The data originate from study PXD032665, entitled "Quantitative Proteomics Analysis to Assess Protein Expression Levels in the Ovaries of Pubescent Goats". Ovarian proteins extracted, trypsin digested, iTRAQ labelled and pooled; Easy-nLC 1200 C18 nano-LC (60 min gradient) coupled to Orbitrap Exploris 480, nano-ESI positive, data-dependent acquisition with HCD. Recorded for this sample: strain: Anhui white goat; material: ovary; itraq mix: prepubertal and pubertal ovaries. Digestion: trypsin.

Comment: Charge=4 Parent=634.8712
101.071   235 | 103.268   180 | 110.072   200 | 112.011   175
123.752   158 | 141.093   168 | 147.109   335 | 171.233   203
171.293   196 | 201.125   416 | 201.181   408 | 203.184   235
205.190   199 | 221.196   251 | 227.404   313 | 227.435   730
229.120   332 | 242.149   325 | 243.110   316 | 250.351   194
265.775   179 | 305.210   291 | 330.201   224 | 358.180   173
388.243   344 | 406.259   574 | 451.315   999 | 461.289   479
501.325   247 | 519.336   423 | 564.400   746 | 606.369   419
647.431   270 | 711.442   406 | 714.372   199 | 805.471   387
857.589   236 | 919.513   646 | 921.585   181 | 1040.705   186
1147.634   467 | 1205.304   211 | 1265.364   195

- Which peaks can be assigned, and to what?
  101.071 -> imm. Q | 229.120 -> internal ID | 242.149 -> internal LQ | 243.110 -> internal QN | 305.210 -> intact tag | 358.180 -> internal PLM[+15.9949] | 406.259 -> b1 | 451.315 -> y1 | 461.289 -> y5++ | 501.325 -> b2-H2O | 519.336 -> b2 | 564.400 -> y2 | 606.369 -> b3 | 711.442 -> y3 | 805.471 -> b5 | 919.513 -> b6 | 921.585 -> y5 | 1147.634 -> b8

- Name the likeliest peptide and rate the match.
  [+304.2054]-TISAQNIDILQNPLM[+15.9949]IK[+304.2054]
Confidence: 99%

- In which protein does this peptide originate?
  Alpha-galactosidase (A0A8C2QYV1), residues 288 to 304; the same sequence is also encoded elsewhere (other genes: 4).

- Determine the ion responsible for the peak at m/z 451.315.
  At m/z 451.315: y1, corresponding to the last residue (K), charge 1+.

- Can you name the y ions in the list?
  y1, y2, y3 and y5.

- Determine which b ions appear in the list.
  b1, b2, b3, b5, b6 and b8.